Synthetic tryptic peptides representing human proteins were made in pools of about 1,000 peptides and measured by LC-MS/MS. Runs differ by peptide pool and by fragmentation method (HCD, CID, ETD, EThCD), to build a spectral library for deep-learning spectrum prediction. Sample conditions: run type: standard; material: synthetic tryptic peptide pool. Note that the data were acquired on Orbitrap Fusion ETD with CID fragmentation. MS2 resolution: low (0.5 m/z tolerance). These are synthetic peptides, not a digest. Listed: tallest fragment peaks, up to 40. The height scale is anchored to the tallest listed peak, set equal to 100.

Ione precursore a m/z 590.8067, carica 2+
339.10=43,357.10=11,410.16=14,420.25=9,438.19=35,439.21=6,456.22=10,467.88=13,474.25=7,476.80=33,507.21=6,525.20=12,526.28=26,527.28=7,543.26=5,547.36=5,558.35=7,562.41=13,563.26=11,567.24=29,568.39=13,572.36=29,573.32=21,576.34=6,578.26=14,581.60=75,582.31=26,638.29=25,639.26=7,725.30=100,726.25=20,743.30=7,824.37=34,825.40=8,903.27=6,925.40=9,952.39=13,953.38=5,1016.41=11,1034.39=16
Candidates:
1. EVQVSAFC(+57.02)LK | 0.99
Mods: carbamidomethylation on C8
Formula: C52H85N13O16S
Calculated mass: 1179.5958 Da
Precursor error: +2.6 ppm
Cleavages seen: 7 of 9
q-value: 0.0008
Neutral mass: 1179.599 Da
Fragment assignments:
420.25,y3+
567.24,y4+
638.29,y5+
725.30,y6+
824.37,y7+
952.39,y8+
476.80,y8++
357.10,b3+
456.22,b4+
543.26,b5+
1034.39,b9+
467.88,y8-H2O++
339.10,b3-H2O+
438.19,b4-H2O+
525.20,b5-H2O+
743.30,b7-H2O+
903.27,b8-H2O+
1016.41,b9-H2O+
526.28,y9++ or b5-NH3+
581.60,parent-H2O++
568.39,y4+ iso1
639.26,y5+ iso1
726.25,y6+ iso1
825.40,y7+ iso1
953.38,y8+ iso1